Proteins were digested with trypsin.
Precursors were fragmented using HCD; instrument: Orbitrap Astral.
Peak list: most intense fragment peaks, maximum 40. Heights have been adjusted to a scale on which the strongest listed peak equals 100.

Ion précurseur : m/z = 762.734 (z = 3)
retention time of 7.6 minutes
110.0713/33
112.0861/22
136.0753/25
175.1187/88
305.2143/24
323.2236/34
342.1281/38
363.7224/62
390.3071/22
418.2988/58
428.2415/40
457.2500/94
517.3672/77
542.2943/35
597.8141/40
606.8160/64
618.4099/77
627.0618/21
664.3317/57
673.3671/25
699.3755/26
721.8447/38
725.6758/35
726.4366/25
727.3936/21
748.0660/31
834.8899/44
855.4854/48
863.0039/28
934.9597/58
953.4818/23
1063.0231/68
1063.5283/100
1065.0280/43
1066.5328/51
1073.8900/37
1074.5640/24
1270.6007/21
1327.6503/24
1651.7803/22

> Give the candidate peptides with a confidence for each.
(tmtpro)-LVTPEDDELDELRPGQR (prob. 99%)

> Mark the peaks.
112.09 -> imm R-NH3; 175.12 -> y1; 305.21 -> cleaved tag; 342.13 -> internal PED; 363.72 -> y6^2; 390.31 -> a1; 418.30 -> b1; 428.24 -> y7^2; 457.25 -> y4; 517.37 -> b2; 542.29 -> y9^2; 597.81 -> y10-H2O^2; 606.82 -> y10^2; 618.41 -> b3; 664.33 -> y11^2; 721.84 -> y12^2; 726.44 -> y6; 834.89 -> y14^2; 855.49 -> y7; 934.96 -> y16^2; 953.48 -> y8-NH3; 1074.56 -> b7; 1327.65 -> y11; 1651.78 -> y14-NH3

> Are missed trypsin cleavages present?
Count: 0.

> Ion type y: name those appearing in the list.
y1, y4, y6, y7, y9, y10, y11, y12, y14 and y16.